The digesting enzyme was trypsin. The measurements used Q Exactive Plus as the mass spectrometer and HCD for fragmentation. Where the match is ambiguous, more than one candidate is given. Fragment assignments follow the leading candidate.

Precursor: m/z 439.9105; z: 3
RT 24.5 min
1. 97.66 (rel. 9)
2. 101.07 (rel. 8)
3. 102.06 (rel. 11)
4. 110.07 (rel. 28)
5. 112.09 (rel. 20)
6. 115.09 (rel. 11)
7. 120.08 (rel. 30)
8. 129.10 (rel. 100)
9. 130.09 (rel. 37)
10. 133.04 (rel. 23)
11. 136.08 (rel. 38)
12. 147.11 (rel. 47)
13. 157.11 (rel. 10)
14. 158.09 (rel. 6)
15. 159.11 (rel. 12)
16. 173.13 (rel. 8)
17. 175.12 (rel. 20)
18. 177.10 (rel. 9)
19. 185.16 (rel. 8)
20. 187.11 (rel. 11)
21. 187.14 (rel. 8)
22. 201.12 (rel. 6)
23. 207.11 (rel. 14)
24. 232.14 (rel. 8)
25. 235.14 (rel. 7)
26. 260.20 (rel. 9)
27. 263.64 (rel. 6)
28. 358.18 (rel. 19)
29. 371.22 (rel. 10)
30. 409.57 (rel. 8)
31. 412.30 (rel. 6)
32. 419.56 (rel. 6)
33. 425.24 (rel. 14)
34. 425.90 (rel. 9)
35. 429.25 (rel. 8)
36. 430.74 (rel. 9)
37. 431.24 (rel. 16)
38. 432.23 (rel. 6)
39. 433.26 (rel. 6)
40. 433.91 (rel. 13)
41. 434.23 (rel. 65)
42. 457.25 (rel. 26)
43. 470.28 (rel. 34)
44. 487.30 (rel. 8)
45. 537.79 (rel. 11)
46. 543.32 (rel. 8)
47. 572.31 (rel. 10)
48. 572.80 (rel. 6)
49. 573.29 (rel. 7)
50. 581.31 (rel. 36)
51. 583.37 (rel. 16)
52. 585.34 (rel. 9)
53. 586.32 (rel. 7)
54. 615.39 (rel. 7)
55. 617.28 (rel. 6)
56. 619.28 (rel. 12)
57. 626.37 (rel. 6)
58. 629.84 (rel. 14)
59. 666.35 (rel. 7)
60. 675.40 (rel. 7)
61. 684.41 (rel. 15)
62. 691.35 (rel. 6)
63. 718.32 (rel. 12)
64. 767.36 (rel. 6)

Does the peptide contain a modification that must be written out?
Yep: carbamidomethylation on C5.

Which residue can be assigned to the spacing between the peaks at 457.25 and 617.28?
It works out to 160.03, which fits cysteine (C) with carbamidomethylation (residue mass 160.03).

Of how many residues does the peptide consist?
Peptide length = 11 residues.

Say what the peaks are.
112.09: R-NH3 immonium, 133.04: C(cam) immonium, 157.11: y1-H2O+, 158.09: y1-NH3+, 175.12: y1+, 232.14: y2+, 358.18: b3+, 371.22: y3-NH3+, 431.24: y7++, 433.91: parent-H2O+++, 434.23: parent-NH3+++, 457.25: b4+, 470.28: y4-NH3+, 537.79: y9++, 572.31: b10++, 572.80: y10-NH3++, 581.31: y10++, 583.37: y5-NH3+, 617.28: b5+, 684.41: y6-NH3+, 718.32: b6+

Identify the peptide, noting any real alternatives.
RSNVC(+57.02)TLVRGR
Confidence: 99%

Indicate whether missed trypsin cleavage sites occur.
The missed-cleavage count is 2, with no cut after R1 and R9.

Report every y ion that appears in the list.
y1, y2, y7, y9 and y10.